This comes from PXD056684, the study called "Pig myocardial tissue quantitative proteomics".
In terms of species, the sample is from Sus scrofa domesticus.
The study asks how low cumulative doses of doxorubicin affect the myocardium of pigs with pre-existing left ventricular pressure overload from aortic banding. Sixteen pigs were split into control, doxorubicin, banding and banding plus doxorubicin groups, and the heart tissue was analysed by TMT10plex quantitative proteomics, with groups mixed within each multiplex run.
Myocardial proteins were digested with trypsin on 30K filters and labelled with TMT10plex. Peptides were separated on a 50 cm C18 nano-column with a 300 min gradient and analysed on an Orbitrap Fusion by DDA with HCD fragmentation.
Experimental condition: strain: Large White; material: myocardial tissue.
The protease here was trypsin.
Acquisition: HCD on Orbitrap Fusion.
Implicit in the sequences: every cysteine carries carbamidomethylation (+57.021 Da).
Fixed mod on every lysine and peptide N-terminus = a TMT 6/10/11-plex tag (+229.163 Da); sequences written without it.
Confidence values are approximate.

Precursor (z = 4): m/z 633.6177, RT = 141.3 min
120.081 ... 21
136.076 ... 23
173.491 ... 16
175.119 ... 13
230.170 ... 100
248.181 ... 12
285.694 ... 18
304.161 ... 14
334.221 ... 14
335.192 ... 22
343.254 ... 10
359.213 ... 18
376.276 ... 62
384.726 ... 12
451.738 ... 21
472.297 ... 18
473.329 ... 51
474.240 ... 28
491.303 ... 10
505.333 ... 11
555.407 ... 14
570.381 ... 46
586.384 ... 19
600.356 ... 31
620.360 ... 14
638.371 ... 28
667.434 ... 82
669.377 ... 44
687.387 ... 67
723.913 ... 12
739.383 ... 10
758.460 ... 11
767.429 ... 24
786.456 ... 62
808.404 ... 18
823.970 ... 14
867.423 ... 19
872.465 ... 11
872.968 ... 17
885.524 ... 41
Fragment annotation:
  376.276 y1
  473.329 y2
  570.381 y3
  285.694 y3^2+
  667.434 y4
  334.221 y4^2+
  586.384 y6^2+
  723.913 y8^2+
  767.429 y9^2+
  823.970 y10^2+
  359.213 b1
  472.297 b2
  600.356 b3
  687.387 b4
  786.456 b5
  885.524 b6
  669.377 b4-H2O
  758.460 a5
  505.333 int(FK)
  620.360 int(DFK)
  120.081 imm F
  230.170 cleaved tag
Proposed sequence: ELQSVVLSCDFKPPPK [0.99]
PTMs: only the fixed ones | Elemental formula: C107[13C]12H194N23[15N]3O31S | Precursor error: -0.8 ppm | Share of listed intensity explained: 72% | Bond coverage: 13 of 15 | Precursor neutral mass: 2530.442 Da